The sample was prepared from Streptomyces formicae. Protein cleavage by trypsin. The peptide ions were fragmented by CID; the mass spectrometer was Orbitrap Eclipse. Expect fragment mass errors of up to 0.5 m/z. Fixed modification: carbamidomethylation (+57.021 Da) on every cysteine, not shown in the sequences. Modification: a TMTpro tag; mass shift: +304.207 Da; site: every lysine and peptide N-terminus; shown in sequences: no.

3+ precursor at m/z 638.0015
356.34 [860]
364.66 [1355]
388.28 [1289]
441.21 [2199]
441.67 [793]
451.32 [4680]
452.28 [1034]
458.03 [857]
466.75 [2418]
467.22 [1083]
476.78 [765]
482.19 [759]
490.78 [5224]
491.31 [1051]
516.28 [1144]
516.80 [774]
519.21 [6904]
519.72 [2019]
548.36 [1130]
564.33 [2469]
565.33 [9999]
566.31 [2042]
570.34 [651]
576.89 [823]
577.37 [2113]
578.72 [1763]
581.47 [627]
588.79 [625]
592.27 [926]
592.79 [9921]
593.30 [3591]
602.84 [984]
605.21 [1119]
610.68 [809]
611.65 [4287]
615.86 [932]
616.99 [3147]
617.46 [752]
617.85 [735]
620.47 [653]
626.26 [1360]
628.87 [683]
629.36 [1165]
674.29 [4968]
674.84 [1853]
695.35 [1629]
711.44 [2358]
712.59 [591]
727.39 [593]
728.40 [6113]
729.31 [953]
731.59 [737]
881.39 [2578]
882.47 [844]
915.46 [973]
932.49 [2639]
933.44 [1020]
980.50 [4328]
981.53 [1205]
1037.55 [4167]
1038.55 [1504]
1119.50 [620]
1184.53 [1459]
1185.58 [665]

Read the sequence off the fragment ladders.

The precursor's neutral mass is 1910.983 Da, given m/z 638.0015 and charge 3+.

Reading the y ions from the C-terminus, with water plus a proton (19.018) as the start:
y1 451.32: +432.30 = K(+304.21)
y2 565.33: +114.01 = N
y3 728.40: +163.07 = Y
y5 932.49: +204.09 = a gap that could be F + G, or G + M(+15.99)
How far from the last y ion to MH+? 979.50 = residues left unassigned

The b ladder begins at 1.007 (a proton) and is read from the N-terminus:
b? 695.35: +694.34 = residues left unassigned
b? 881.39: +186.04 = W
b? 980.50: +99.11 = V
b? 1037.55: +57.05 = G
b? 1184.53: +146.98 = F
Last b -> MH+ - H2O (whole peptide): 709.45 = residues left unassigned

Together the steps give {694.34}WVGFYNK, with each open stretch written as its mass.

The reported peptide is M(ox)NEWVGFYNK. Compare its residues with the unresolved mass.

The gap of 694.34 is (tmtpro)-M(ox)NE, calculated 694.328.
The peptide's calculated mass is 1910.985 Da.

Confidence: 99%
Matched peaks:
ion	m/z
y1	451.32
y2	565.33
y3	728.40
y5	932.49
y5^2	466.75
y6^2	516.28
b3	695.35
b4	881.39
b5	980.50
b5^2	490.78
b6	1037.55
b6^2	519.21
b7	1184.53
b7^2	592.79
b9^2	731.59
y3-NH3	711.44
y5-NH3	915.46
y2-NH3 or b2-H2O	548.36
b8^2 or y8^2	674.29
y3-NH3 iso1	712.59
y3 iso1	729.31
b4 iso1	882.47
y5 iso1	933.44
b5 iso1	981.53
b6 iso1	1038.55
b7 iso1	1185.58